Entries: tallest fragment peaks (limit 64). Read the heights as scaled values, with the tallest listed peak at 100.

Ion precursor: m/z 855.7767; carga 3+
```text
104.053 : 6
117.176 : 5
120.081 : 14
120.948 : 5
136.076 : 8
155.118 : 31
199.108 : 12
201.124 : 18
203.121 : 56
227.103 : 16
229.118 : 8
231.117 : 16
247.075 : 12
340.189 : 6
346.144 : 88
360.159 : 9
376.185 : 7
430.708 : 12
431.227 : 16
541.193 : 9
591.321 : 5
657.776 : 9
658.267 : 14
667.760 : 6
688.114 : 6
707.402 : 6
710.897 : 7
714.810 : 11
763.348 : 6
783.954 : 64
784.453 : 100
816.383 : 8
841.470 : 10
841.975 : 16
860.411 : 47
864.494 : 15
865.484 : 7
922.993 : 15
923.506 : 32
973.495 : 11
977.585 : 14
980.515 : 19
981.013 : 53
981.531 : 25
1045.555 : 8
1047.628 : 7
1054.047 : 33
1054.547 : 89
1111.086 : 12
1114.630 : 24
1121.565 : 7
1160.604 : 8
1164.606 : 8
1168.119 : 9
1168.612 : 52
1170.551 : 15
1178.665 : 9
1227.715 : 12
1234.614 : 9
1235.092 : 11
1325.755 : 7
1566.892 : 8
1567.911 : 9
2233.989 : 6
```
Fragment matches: y7 at 864.494 | y8 at 977.585 | y9 at 1114.630 | y10 at 1227.715 | y13 at 1566.892 | y13++ at 783.954 | y14++ at 841.470 | y15++ at 922.993 | y16++ at 980.515 | y17++ at 1054.047 | y19++ at 1168.119 | b2 at 231.117 | b3 at 346.144 | a2 at 203.121 | int(PEI) at 340.189 | int(MDI) at 360.159 | int(DIF) at 376.185 | int(FDYD) at 541.193 | imm(M) at 104.053 | imm(F) at 120.081 | imm(Y) at 136.076 | y13++ 13C at 784.453 | y14++ 13C at 841.975
Leading candidate: VMDIFDYDPEILHIFSRDVLK
Probability correct: 99%
Other candidates: none
Chemical formula: C119H181N27O34S
Calculated mass: 2564.2985 Da
Mass error: +3.8 ppm
Share of listed intensity explained: 46%
Backbone bonds with an ion: 11 of 20
Protein: Nicotinamide mononucleotide adenylyltransferase (Celly_2735, F0RAI9)
Protein positions: 427-447
Organism: Cellulophaga lytica
Neutral mass: 2564.308 Da
Order not shown by the fragments: V1-M2, P9-I11, F15-K21

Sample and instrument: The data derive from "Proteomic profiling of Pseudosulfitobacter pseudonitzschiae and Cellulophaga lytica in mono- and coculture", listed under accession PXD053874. Organisms in this study: Cellulophaga lytica and Pseudosulfitobacter pseudonitzschiae. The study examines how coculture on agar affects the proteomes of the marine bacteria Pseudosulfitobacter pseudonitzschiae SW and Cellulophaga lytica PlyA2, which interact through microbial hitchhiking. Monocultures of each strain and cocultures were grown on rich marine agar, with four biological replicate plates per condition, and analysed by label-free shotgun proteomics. Experimental condition: material: cells from agar colonies; medium: RMAR agar (1.2% agar). The protein sample was treated with trypsin for digestion. Acquired on Orbitrap Exploris 480 with HCD.